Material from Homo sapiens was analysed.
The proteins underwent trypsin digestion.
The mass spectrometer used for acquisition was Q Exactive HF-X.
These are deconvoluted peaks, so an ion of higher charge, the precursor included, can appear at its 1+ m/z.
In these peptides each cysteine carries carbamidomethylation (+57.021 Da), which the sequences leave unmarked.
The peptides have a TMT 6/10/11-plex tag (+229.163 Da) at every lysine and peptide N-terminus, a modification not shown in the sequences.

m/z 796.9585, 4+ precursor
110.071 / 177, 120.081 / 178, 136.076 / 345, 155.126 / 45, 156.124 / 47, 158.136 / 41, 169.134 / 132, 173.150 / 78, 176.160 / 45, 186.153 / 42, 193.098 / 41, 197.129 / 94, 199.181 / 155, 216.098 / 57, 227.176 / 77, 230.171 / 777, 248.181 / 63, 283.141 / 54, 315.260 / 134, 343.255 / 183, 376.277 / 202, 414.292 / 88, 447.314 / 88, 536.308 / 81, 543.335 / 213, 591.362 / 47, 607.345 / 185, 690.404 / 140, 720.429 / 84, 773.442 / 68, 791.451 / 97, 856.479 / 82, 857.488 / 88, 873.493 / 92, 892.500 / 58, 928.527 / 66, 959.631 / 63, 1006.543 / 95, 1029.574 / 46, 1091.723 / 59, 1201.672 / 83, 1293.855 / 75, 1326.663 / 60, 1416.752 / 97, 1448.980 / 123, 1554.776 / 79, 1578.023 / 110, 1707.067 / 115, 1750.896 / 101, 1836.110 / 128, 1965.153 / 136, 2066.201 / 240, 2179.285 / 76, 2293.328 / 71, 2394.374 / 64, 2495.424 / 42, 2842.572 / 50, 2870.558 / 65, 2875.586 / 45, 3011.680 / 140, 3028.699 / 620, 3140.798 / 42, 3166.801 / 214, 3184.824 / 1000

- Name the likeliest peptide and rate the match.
  1. IAEFTTNLTEEEEKSKSLAK 0.99

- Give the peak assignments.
  120.081 (imm(F)) | 230.171 (whole tag) | 315.260 (a1) | 343.255 (b1) | 376.277 (y1) | 414.292 (b2) | 447.314 (y2) | 543.335 (b3) | 690.404 (b4) | 773.442 (b5-18) | 791.451 (b5) | 892.500 (b6) | 1006.543 (b7) | 1091.723 (y6) | 1448.980 (y7) | 1578.023 (y8) | 1707.067 (y9) | 1836.110 (y10) | 1965.153 (y11) | 2066.201 (y12) | 2179.285 (y13) | 2293.328 (y14) | 2394.374 (y15) | 2495.424 (y16) | 2842.572 (y19) | 3184.824 (parent)

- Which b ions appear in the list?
  b1, b2, b3, b4, b5, b6 and b7.

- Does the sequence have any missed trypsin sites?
  2 found, after K14 and K16.

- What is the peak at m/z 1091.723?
  At m/z 1091.723: y6, corresponding to the last 6 residues (SKSLAK), charge 1+.